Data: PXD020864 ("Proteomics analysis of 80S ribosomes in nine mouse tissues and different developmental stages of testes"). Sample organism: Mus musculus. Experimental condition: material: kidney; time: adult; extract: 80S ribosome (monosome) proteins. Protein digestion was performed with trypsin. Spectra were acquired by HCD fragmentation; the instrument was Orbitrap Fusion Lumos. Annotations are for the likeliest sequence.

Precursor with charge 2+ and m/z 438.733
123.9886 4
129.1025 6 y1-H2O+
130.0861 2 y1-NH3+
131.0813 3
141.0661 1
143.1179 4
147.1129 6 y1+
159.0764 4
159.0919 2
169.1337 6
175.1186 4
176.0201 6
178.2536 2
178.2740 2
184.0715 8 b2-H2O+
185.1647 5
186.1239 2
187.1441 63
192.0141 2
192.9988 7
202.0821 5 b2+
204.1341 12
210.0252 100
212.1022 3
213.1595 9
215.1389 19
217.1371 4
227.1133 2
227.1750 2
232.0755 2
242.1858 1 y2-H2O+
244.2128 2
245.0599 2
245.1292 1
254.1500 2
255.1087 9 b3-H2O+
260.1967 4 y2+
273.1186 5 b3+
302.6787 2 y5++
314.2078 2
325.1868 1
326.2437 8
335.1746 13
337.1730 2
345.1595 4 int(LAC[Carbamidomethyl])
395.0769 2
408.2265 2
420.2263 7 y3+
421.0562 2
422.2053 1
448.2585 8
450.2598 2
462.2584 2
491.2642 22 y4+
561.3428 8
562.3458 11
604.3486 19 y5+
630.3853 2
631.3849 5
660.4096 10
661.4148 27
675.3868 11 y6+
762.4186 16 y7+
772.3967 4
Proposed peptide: [Carbamyl]-ASALAC[Carbamidomethyl]LK
Match confidence: very likely, 85%
Modifications: carbamylation on the N-terminus and carbamidomethylation on C6; Formula: C36H65N11O12S; Calculated monoisotopic mass: 875.4535 Da; Bonds covered: 7 of 7; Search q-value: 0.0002; Source protein: Dihydrolipoyllysine-residue acetyltransferase component of pyruvate dehydrogenase complex, mitochondrial (Dlat, Q8BMF4); Protein positions: 478-485; Observed mass: 875.451 Da; Order not fixed by the main ion series: none